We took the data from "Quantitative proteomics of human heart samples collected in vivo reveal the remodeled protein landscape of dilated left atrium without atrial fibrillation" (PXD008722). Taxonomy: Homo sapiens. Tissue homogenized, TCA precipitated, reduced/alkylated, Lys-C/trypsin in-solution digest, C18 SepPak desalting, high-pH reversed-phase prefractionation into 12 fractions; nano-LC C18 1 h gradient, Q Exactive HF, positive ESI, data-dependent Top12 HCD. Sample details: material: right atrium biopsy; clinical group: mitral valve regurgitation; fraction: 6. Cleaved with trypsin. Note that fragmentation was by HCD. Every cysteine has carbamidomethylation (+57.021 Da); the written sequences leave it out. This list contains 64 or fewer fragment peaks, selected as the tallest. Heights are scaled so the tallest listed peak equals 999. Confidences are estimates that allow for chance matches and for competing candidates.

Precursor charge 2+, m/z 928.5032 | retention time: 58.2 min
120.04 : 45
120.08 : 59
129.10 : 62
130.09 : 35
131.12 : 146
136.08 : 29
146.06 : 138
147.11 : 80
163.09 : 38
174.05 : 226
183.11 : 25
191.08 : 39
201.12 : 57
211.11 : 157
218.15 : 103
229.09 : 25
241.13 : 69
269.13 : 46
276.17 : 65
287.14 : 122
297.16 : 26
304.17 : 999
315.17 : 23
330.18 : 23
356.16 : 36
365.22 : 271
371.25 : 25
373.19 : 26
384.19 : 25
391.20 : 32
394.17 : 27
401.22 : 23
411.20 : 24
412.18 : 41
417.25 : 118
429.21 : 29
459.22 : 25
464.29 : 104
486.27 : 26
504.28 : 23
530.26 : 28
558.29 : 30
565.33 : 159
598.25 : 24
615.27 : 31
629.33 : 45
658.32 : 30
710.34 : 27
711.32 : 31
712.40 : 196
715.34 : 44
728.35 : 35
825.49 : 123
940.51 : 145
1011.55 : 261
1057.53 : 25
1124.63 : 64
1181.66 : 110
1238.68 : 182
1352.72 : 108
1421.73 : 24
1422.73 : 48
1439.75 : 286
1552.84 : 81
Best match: LW(kyn)ISNGGLADIFTVFAK
Conf.: probable, 85%
PTMs: oxidation to kynurenine on W2 | Calculated monoisotopic mass: 1854.9880 Da | Precursor error: +2.1 ppm | Organism: Homo sapiens | Order not shown by the fragments: L1-W2
Assigned peaks: 304.17 b2; 1439.75 y14; 365.22 y3; 1011.55 y9; 712.40 y6; 1238.68 y12; 565.33 y5; 940.51 y8; 825.49 y7; 417.25 b3; 1181.66 y11; 1352.72 y13; 464.29 y4; 218.15 y2; 1552.84 y15; 147.11 y1; 276.17 a2; 1124.63 y10; 129.10 y1-H2O; 120.08 immonium F; 201.12 y2-NH3; 1422.73 y14-NH3; 715.34 b7-NH3; 130.09 y1-NH3; 391.20 internal-W(kyn)IS; 658.32 b6-NH3; 486.27 b4-H2O; 297.16 internal-ISN-H2O; 373.19 internal-W(kyn)IS-H2O; 229.09 internal-NGG; 1421.73 y14-H2O; 315.17 internal-ISN; 504.28 b4